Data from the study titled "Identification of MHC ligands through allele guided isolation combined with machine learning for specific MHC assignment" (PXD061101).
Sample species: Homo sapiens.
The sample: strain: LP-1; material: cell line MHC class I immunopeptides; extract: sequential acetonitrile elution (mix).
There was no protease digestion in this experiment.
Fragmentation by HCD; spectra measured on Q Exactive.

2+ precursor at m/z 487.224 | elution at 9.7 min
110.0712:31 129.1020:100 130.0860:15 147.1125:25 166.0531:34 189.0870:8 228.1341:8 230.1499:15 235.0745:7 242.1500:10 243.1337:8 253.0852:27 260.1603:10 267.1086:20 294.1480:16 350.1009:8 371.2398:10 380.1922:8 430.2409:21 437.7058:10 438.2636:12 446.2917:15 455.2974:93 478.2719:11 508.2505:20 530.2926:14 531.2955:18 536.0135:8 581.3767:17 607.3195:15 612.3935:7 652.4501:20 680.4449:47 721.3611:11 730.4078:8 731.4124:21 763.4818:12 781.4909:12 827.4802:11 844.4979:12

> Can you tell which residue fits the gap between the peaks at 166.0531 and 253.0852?
Spacing 87.0321 -> serine (S), residue mass 87.0320.

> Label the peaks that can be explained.
y1 166.0531; y2 253.0852; b2 267.1086; b3 380.1922; b4 508.2505; b5 607.3195; b6 721.3611; y2-CH4SO 189.0870; y2-H2O 235.0745; y3-NH3 350.1009; imm H 110.0712

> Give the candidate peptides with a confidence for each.
HELQVNSM[Oxidation]
Chance of being right: 99%